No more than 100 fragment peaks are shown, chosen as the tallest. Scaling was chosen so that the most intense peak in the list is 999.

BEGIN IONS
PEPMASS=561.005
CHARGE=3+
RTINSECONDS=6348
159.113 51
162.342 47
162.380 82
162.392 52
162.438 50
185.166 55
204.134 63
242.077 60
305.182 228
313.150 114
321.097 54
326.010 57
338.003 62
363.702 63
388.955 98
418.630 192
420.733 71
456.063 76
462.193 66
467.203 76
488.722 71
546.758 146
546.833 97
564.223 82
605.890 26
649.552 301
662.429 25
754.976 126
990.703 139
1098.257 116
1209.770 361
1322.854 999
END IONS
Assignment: GDSVIVVLRNPLITGK [90%]
Elemental formula: C75H133N21O22 | Theoretical neutral mass: 1679.9934 Da | Bond coverage: 5 of 15 | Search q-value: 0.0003 | Source protein: Small nuclear ribonucleoprotein Sm D2 (LOC113061847, A0A6P6LTI8) | Neutral mass: 1679.993 Da | Residues the ladder does not order: G1-D2, S3-V4, V6-I13, G15-K16
Ions assigned: 1322.854 = y12; 1209.770 = y11; 305.182 = y3; 754.976 = y14(2+); 204.134 = y2; 242.077 = b3-H2O

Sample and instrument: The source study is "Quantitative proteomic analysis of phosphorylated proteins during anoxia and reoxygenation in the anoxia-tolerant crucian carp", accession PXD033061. Sample from Carassius carassius. Conditions of this sample: material: brain; extract: phosphopeptides (TiO2 enrichment). Digest: trypsin. These spectra were measured on Q Exactive.